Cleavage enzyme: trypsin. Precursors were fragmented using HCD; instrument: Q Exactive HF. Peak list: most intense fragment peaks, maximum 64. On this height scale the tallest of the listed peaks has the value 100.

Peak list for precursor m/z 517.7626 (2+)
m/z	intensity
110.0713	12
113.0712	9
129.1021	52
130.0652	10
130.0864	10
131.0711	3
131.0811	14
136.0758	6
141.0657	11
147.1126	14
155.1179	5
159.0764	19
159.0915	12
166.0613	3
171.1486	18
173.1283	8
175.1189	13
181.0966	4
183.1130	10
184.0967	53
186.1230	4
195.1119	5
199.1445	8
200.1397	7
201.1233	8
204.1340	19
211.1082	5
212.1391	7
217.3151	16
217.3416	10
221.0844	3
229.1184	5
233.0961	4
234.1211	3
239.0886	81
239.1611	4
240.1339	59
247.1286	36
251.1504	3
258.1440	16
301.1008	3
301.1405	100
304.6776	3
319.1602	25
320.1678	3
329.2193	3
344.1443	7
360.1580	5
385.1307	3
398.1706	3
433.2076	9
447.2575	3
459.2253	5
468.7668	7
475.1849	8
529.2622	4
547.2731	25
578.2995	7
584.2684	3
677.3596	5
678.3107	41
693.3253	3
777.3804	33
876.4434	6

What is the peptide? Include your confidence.
GTVVMK[Succinyl]DGK
Confidence: 99%
Close rivals: none

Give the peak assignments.
  147.1126 y1
  204.1340 y2
  319.1602 y3
  547.2731 y4
  678.3107 y5
  777.3804 y6
  876.4434 y7
  159.0764 b2
  258.1440 b3
  129.1021 y1-H2O
  130.0864 y1-NH3
  186.1230 y2-H2O
  529.2622 y4-H2O
  141.0657 b2-H2O
  240.1339 b3-H2O
  131.0811 a2
  459.2253 internal-VMK[Succinyl]
  475.1849 internal-MK[Succinyl]D

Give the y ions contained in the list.
y1, y2, y3, y4, y5, y6 and y7.